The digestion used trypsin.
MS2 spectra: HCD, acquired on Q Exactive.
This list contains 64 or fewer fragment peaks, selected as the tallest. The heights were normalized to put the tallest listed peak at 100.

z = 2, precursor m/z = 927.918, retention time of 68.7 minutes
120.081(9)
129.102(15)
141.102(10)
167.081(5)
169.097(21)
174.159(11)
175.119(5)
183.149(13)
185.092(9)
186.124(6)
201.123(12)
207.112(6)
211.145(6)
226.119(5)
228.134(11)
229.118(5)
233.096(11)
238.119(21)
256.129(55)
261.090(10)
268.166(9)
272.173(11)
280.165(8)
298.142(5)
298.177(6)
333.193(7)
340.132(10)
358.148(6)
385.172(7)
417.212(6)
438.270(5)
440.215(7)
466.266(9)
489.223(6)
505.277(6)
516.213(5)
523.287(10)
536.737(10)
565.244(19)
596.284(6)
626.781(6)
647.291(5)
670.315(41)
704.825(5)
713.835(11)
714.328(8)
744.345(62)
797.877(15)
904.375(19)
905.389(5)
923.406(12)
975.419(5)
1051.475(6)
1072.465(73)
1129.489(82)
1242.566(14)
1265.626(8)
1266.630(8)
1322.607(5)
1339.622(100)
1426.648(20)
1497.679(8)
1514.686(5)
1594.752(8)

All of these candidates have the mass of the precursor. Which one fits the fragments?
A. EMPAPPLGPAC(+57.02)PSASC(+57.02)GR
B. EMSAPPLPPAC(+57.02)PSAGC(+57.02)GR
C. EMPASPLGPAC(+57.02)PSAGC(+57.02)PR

(C)
b and y ions that find a matching peak: 8 for A, 10 for B and 22 for C.

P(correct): 99%
Annotated peaks:
int(PA-CO)	141.102
int(SP-H2O)	167.081
int(PA)	169.097
y1+	175.119
int(PL-CO)	183.149
int(SP)	185.092
int(PL)	211.145
int(GPA)	226.119
a2+	233.096
int(PAS-H2O)	238.119
int(PAS)	256.129
b2+	261.090
int(PLG)	268.166
y2+	272.173
int(SPL-H2O)	280.165
int(SPL)	298.177
b3-H2O+	340.132
b3+	358.148
int(PASPL)	466.266
y4+	489.223
b5+	516.213
int(PASPLG)	523.287
y10++	536.737
y11++	565.244
int(PLGPAC(+57.02))	596.284
y6+	647.291
y13++	670.315
y14-H2O++	704.825
y14++	713.835
y7+	744.345
y16++	797.877
y8+	904.375
y9+	975.419
y10+	1072.465
y11+	1129.489
y12+	1242.566
y13-NH3+	1322.607
y13+	1339.622
y14+	1426.648
y15+	1497.679
y16+	1594.752